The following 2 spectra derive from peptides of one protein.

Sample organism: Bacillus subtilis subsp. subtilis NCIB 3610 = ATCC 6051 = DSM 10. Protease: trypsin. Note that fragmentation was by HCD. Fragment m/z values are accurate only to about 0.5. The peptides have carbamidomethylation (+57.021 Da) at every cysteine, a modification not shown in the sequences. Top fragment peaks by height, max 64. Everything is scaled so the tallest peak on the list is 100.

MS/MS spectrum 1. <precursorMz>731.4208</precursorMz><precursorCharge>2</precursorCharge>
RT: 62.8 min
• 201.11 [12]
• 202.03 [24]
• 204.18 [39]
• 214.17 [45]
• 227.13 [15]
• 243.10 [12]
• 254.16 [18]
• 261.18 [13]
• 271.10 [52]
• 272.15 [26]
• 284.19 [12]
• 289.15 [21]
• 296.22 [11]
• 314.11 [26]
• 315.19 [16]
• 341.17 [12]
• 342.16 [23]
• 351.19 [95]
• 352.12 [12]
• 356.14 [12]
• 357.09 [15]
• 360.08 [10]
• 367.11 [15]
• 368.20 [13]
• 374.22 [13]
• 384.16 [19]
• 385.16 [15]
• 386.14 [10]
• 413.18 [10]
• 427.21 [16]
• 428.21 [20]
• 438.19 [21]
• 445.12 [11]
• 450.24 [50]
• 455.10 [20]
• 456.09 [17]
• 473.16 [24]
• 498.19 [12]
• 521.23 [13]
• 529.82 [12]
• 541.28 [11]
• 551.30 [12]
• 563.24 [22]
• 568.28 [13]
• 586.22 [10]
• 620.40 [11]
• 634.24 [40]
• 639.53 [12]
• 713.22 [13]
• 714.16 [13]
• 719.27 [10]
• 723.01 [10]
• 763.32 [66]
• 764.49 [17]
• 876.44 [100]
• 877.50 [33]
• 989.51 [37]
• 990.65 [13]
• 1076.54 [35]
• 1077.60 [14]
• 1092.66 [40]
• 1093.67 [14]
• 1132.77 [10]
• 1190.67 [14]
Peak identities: {"204.18": "y2 +GK", "351.19": "y3 +F", "450.24": "y4 +V", "563.24": "y5 +L", "634.24": "y6 +A", "763.32": "y7 +E", "876.44": "y8 +L", "989.51": "y9 +L", "1076.54": "y10 +S", "1190.67": "y11 +N", "639.53": "y12++ +S", "386.14": "b4", "473.16": "b5 +S", "586.22": "b6 +L", "254.16": "b3-H2O", "455.10": "b5-H2O", "568.28": "b6-H2O", "445.12": "a5", "352.12": "y3 isotope", "764.49": "y7 isotope", "877.50": "y8 isotope", "990.65": "y9 isotope", "1077.60": "y10 isotope"}
Match: LASNSLLEALVFGK
Posterior probability: 0.99
Alternatives: -

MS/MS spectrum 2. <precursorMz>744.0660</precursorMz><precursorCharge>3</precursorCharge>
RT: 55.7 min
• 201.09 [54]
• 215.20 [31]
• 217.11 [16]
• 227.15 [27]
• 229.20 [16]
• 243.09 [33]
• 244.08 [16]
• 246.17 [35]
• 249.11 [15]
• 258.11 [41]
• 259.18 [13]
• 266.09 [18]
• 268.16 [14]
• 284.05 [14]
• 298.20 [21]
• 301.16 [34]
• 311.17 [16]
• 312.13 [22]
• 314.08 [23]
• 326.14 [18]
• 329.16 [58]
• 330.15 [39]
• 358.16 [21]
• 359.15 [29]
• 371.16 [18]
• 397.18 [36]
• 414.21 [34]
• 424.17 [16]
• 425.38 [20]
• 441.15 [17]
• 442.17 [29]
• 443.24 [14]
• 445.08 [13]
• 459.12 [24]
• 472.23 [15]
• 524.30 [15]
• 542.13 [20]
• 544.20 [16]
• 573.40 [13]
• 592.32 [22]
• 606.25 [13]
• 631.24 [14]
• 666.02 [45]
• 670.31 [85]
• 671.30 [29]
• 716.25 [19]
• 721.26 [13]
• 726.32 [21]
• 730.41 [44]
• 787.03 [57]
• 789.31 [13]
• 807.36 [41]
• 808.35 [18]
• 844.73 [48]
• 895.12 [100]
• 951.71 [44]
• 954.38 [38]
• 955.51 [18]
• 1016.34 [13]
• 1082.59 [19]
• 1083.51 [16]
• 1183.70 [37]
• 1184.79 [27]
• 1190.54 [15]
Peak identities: {"246.17": "y2 +VK", "359.15": "y3 +L", "472.23": "y4 +L", "573.40": "y5 +T", "670.31": "y6 +P", "807.36": "y7 +H", "954.38": "y8 +F", "1082.59": "y9 +Q", "1183.70": "y10 +T", "592.32": "y10++", "666.02": "y11++ +F", "730.41": "y12++ +E", "787.03": "y13++ +L", "844.73": "y14++ +D", "895.12": "y15++ +T", "951.71": "y16++ +L", "1016.34": "y17++ +E", "329.16": "b4", "442.17": "b5 +L", "524.30": "b10++", "424.17": "b5-H2O", "671.30": "y6 isotope", "808.35": "y7 isotope", "955.51": "y8 isotope", "1083.51": "y9 isotope", "1184.79": "y10 isotope"}
Match: AGAELTDLEFTQFHPTLLVK
Posterior probability: 0.99
Alternatives: -

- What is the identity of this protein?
  L-aspartate oxidase (nadB, P38032).

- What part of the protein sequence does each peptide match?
  AGAELTDLEFTQFHPTLLVK (213-232), LASNSLLEALVFGK (365-378).

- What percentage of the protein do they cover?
  Residue count: 34 covered of 531 total (6%).